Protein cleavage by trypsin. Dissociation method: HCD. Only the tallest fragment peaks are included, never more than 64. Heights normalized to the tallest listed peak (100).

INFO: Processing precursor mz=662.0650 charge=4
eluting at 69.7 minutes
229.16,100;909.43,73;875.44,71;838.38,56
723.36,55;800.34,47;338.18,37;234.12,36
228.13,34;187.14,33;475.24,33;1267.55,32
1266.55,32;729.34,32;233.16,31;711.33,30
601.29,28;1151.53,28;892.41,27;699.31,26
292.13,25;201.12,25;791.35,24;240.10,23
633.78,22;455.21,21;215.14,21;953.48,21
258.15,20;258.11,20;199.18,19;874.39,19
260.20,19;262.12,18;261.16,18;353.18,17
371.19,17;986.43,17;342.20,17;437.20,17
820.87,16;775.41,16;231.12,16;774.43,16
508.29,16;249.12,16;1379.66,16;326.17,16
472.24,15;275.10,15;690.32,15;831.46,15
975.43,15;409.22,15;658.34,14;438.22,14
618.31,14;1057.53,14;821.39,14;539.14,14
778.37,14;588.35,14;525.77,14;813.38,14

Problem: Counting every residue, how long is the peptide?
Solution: It contains 21 residues.

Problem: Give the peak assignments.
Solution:
* 909.43 = y7
* 838.38 = y6
* 723.36 = y5
* 338.18 = y2
* 475.24 = y3
* 1267.55 = y10 isotope
* 1266.55 = y10
* 729.34 = b6
* 711.33 = b6-18
* 601.29 = b5
* 1151.53 = y9
* 892.41 = b7
* 240.10 = b2-18
* 633.78 = y10^2+
* 455.21 = y7^2+
* 258.11 = b2
* 874.39 = b7-18
* 353.18 = b3-18
* 371.19 = b3
* 820.87 = y13^2+
* 472.24 = b4
* 690.32 = y11^2+

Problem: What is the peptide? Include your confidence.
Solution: QEITEQYLNFLDNQADTFHYR (99%)

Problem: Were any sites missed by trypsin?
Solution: No missed cleavages.